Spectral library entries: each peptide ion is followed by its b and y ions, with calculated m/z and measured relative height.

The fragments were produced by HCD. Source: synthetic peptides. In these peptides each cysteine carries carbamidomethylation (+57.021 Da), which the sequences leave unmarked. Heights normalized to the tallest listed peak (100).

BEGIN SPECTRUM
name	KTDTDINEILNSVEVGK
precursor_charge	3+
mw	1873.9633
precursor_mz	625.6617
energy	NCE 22
147.113  11 [y1]
204.134  18 [y2]
303.203  11 [y3]
366.698  7 [y7²⁺]
394.693  8 [b7²⁺]
423.240  22 [y8²⁺]
432.245  12 [y4]
446.225  4 [b4]
459.214  55 [b8²⁺]
479.782  6 [y9²⁺]
515.756  33 [b9²⁺]
531.314  19 [y5]
561.251  11 [b5]
572.298  24 [b10²⁺]
618.346  36 [y6]
629.320  9 [b11²⁺]
672.836  8 [b12²⁺]
674.336  18 [b6]
732.389  100 [y7]
786.891  8 [b14²⁺]
788.378  16 [b7]
836.425  6 [b15²⁺]
845.473  97 [y8]
917.421  79 [b8]
958.557  11 [y9]
1030.505  39 [b9]
1143.589  7 [b10]
END SPECTRUM

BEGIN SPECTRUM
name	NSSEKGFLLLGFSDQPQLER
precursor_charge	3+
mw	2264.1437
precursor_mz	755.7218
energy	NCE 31
175.119  22 [y1]
202.082  11 [b2]
304.162  14 [y2]
321.682  15 [y5²⁺]
417.246  12 [y3]
432.217  4 [b8²⁺]
488.759  9 [b9²⁺]
545.301  10 [b10²⁺]
545.304  10 [y4]
560.275  5 [y9²⁺]
573.811  7 [b11²⁺]
642.357  100 [y5]
647.346  5 [b12²⁺]
750.342  18 [b7]
770.416  38 [y6]
860.457  11 [y15²⁺]
860.931  7 [b16²⁺]
863.426  39 [b8]
885.442  32 [y7]
972.474  50 [y8]
976.510  40 [b9]
1089.594  11 [b10]
1119.543  19 [y9]
1146.615  14 [b11]
1176.564  51 [y10]
1289.648  9 [y11]
END SPECTRUM

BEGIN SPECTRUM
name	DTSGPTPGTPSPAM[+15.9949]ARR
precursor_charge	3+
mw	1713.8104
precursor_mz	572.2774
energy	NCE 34
175.119  9 [y1]
217.082  12 [b2]
359.195  2 [y6²⁺]
361.135  1 [b4]
402.257  1 [y3]
451.237  14 [y8²⁺]
458.188  1 [b5]
501.761  4 [y9²⁺]
530.272  11 [y10²⁺]
559.236  1 [b6]
578.798  100 [y11²⁺]
629.322  14 [y12²⁺]
677.848  28 [y13²⁺]
706.359  23 [y14²⁺]
717.382  1 [y6]
749.875  24 [y15²⁺]
901.467  3 [y8]
1156.589  1 [y11]
END SPECTRUM

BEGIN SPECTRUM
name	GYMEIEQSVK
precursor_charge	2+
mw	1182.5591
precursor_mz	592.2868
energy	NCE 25
147.113  13 [y1]
221.092  58 [b2]
246.181  4 [y2]
333.213  13 [y3]
352.133  23 [b3]
352.203  1 [y6²⁺]
416.724  1 [y7²⁺]
461.272  15 [y4]
481.175  24 [b4]
482.244  71 [y8²⁺]
563.776  9 [y9²⁺]
590.314  58 [y5]
594.259  7 [b5]
703.398  83 [y6]
723.302  3 [b6]
832.441  100 [y7]
851.360  2 [b7]
938.392  1 [b8]
963.482  75 [y8]
1037.461  1 [b9]
END SPECTRUM

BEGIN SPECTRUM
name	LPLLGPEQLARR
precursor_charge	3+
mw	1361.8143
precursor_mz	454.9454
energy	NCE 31
175.119  9 [y1]
211.144  26 [b2]
322.204  2 [y5²⁺]
324.228  6 [b3]
435.251  8 [y7²⁺]
463.762  48 [y8²⁺]
520.304  100 [y9²⁺]
576.846  75 [y10²⁺]
625.372  48 [y11²⁺]
END SPECTRUM

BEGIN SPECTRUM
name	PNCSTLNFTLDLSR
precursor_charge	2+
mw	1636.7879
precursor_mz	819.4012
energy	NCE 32
175.119  25 [y1]
212.103  90 [b2]
262.151  22 [y2]
372.134  50 [b3]
375.235  74 [y3]
426.235  3 [y7²⁺]
459.166  11 [b4]
490.262  29 [y4]
560.213  6 [b5]
603.346  27 [y5]
673.297  6 [b6]
704.394  62 [y6]
713.853  2 [y12²⁺]
770.875  3 [y13²⁺]
787.340  6 [b7]
851.462  65 [y7]
934.409  3 [b8]
965.505  100 [y8]
1078.589  56 [y9]
1148.541  2 [b10]
1179.637  47 [y10]
1263.567  5 [b11]
1266.669  68 [y11]
1426.699  63 [y12]
1540.742  19 [y13]
END SPECTRUM

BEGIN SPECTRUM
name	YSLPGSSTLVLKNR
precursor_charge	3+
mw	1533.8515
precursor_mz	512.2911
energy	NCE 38
175.119  19 [y1]
209.132  1 [y3²⁺]
251.103  49 [b2]
265.674  5 [y4²⁺]
289.162  22 [y2]
315.208  5 [y5²⁺]
364.187  1 [b3]
371.750  6 [y6²⁺]
417.257  50 [y3]
422.274  6 [y7²⁺]
461.239  1 [b4]
465.790  10 [y8²⁺]
509.306  18 [y9²⁺]
530.341  95 [y4]
537.817  43 [y10²⁺]
586.343  100 [y11²⁺]
629.409  86 [y5]
642.885  3 [y12²⁺]
686.401  1 [y13²⁺]
742.493  48 [y6]
843.541  33 [y7]
930.573  25 [y8]
1017.605  25 [y9]
1074.627  55 [y10]
1171.679  9 [y11]
END SPECTRUM

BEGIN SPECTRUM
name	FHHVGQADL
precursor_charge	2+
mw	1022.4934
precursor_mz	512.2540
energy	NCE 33
132.102  55 [y1]
247.129  61 [y2]
261.135  1 [b4²⁺]
285.135  42 [b2]
289.645  5 [b5²⁺]
318.166  6 [y3]
353.675  77 [b6²⁺]
389.193  34 [b7²⁺]
422.194  100 [b3]
446.225  1 [y4]
446.707  69 [b8²⁺]
503.246  6 [y5]
521.262  39 [b4]
578.283  24 [b5]
602.314  3 [y6]
706.342  46 [b6]
739.373  7 [y7]
777.379  25 [b7]
876.432  4 [y8]
892.406  33 [b8]
END SPECTRUM

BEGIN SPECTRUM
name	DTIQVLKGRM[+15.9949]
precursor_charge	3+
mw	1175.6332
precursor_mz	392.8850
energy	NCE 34
166.053  69 [y1]
190.092  7 [y3²⁺]
217.082  42 [b2]
254.139  16 [y4²⁺]
310.681  26 [y5²⁺]
360.215  34 [y6²⁺]
379.176  74 [y3]
424.245  43 [y7²⁺]
480.787  55 [y8²⁺]
507.271  72 [y4]
531.310  7 [y9²⁺]
620.355  100 [y5]
719.423  58 [y6]
847.482  11 [y7]
END SPECTRUM